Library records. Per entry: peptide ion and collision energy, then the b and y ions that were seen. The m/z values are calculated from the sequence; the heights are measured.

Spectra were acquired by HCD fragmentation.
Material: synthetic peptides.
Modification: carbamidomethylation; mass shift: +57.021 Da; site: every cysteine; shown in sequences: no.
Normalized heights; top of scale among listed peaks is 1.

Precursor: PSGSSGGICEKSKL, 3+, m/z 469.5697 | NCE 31
```
(132.102 0.25) "y1";
(185.092 0.31) "b2";
(242.114 0.07) "b3";
(260.197 0.13) "y2";
(329.146 0.07) "b4";
(347.229 0.13) "y3";
(382.702 0.21) "y6++";
(439.244 0.09) "y7++";
(475.324 0.14) "y4";
(496.266 0.09) "y9++";
(530.221 0.26) "b7";
(539.782 0.22) "y10++";
(583.298 0.17) "y11++";
(604.366 0.21) "y5";
(611.808 0.67) "y12++";
(638.304 0.15) "b13++";
(643.305 0.13) "b8";
(655.324 1.00) "y13++";
(764.397 0.67) "y6";
(991.524 0.20) "y9"
```

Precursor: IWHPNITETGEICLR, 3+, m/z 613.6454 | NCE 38
```
(175.119 0.57) "y1";
(288.203 0.20) "y2";
(324.666 0.11) "b5++";
(437.230 1.00) "b3";
(448.234 0.77) "y3";
(561.318 0.93) "y4";
(648.325 0.32) "b5";
(690.360 0.35) "y5";
(747.382 0.87) "y6";
(761.409 0.19) "b6";
(848.429 0.68) "y7";
(977.472 0.31) "y8";
(991.500 0.03) "b8";
(1078.520 0.08) "y9"
```

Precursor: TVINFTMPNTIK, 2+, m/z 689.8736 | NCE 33
```
(147.113 0.10) "y1";
(201.123 0.81) "b2";
(260.197 0.04) "y2";
(314.207 0.10) "b3";
(361.245 0.06) "y3";
(428.250 0.04) "b4";
(475.287 0.03) "y4";
(476.252 0.04) "y8++";
(572.340 1.00) "y5";
(575.319 0.04) "b5";
(703.381 0.29) "y6";
(804.428 0.55) "y7";
(951.497 0.47) "y8";
(1065.540 0.55) "y9";
(1119.550 0.01) "b10";
(1178.624 0.31) "y10"
```

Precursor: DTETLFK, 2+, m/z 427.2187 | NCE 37
```
(147.113 0.58) "y1";
(217.082 0.14) "b2";
(294.181 1.00) "y2";
(346.124 0.01) "b3";
(407.265 0.19) "y3";
(508.313 0.26) "y4";
(637.356 0.16) "y5";
(738.403 0.01) "y6"
```

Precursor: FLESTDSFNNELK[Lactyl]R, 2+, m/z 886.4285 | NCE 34
```
(175.119 0.68) "y1";
(261.160 0.86) "b2";
(375.235 0.28) "y2";
(390.202 0.22) "b3";
(488.319 0.34) "y3";
(617.362 0.18) "y4";
(731.405 0.38) "y5";
(845.448 0.79) "y6";
(992.516 0.50) "y7";
(1079.548 1.00) "y8";
(1194.575 0.75) "y9";
(1295.623 0.58) "y10";
(1382.655 0.94) "y11";
(1511.697 0.62) "y12"
```

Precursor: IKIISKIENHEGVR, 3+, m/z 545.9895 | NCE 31
```
(175.119 0.07) "y1";
(242.186 0.23) "b2";
(299.159 0.03) "y5++";
(331.209 0.08) "y3";
(355.270 0.14) "b3";
(356.180 0.03) "y6++";
(420.702 0.01) "y7++";
(460.251 0.08) "y4";
(477.244 0.06) "y8++";
(541.291 0.14) "y9++";
(555.386 0.03) "b5";
(584.807 0.47) "y10++";
(597.310 0.05) "y5";
(641.349 0.57) "y11++";
(697.891 1.00) "y12++";
(711.353 0.09) "y6";
(761.939 0.14) "y13++";
(840.396 0.15) "y7";
(953.480 0.12) "y8";
(1081.575 0.01) "y9";
(1168.607 0.08) "y10"
```

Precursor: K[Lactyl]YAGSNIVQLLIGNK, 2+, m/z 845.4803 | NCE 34
```
(147.113 0.44) "y1";
(261.156 0.22) "y2";
(318.177 0.82) "y3";
(364.187 0.69) "b2";
(431.261 0.57) "y4";
(435.224 1.00) "b3";
(544.345 0.44) "y5";
(657.429 0.46) "y6";
(693.320 0.14) "b6";
(785.488 0.46) "y7";
(806.404 0.13) "b7";
(884.556 0.67) "y8";
(997.640 0.12) "y9";
(1111.683 0.14) "y10";
(1146.615 0.74) "b10";
(1198.715 0.17) "y11";
(1255.737 0.60) "y12";
(1326.774 0.96) "y13";
(1489.837 0.17) "y14"
```

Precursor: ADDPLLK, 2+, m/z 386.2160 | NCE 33
```
(147.113 0.30) "y1";
(187.071 0.36) "b2";
(235.670 0.04) "y4++";
(260.197 0.59) "y2";
(302.098 0.07) "b3";
(373.281 0.13) "y3";
(399.151 0.04) "b4";
(470.334 1.00) "y4";
(512.235 0.01) "b5";
(585.361 0.14) "y5";
(700.388 0.20) "y6"
```

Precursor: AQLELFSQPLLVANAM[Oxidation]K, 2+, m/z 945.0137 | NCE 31
```
(147.113 0.04) "y1";
(200.103 0.97) "b2";
(294.148 0.12) "y2";
(313.187 0.46) "b3";
(365.185 0.10) "y3";
(442.230 0.39) "b4";
(479.228 0.24) "y4";
(486.781 0.02) "y9++";
(550.265 0.53) "y5";
(555.314 0.19) "b5";
(649.334 0.29) "y6";
(702.382 0.09) "b6";
(762.418 0.17) "y7";
(875.502 0.04) "y8";
(917.473 0.04) "b8";
(972.555 1.00) "y9";
(1100.613 0.10) "y10";
(1187.645 0.39) "y11";
(1334.714 0.30) "y12";
(1447.798 0.15) "y13";
(1576.840 0.06) "y14";
(1689.924 0.04) "y15"
```

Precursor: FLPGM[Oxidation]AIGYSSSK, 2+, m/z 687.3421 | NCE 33
```
(147.113 0.29) "y1";
(234.145 0.10) "y2";
(261.160 0.09) "b2";
(321.177 0.09) "y3";
(408.209 0.16) "y4";
(480.229 0.03) "y9++";
(557.266 1.00) "y11++";
(571.272 0.07) "y5";
(613.808 0.04) "y12++";
(628.294 0.59) "y6";
(741.378 0.25) "y7";
(812.415 0.29) "y8";
(959.450 0.11) "y9";
(1016.472 0.28) "y10";
(1113.525 0.31) "y11"
```

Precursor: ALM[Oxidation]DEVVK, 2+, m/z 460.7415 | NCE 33
```
(147.113 0.34) "y1";
(185.128 0.32) "b2";
(246.181 0.29) "y2";
(332.164 0.03) "b3";
(345.250 0.14) "y3";
(368.681 0.03) "y6++";
(425.223 0.16) "y7++";
(447.191 0.02) "b4";
(474.292 0.18) "y4";
(576.233 0.03) "b5";
(589.319 0.40) "y5";
(675.302 0.01) "b6";
(736.355 1.00) "y6";
(849.439 0.06) "y7"
```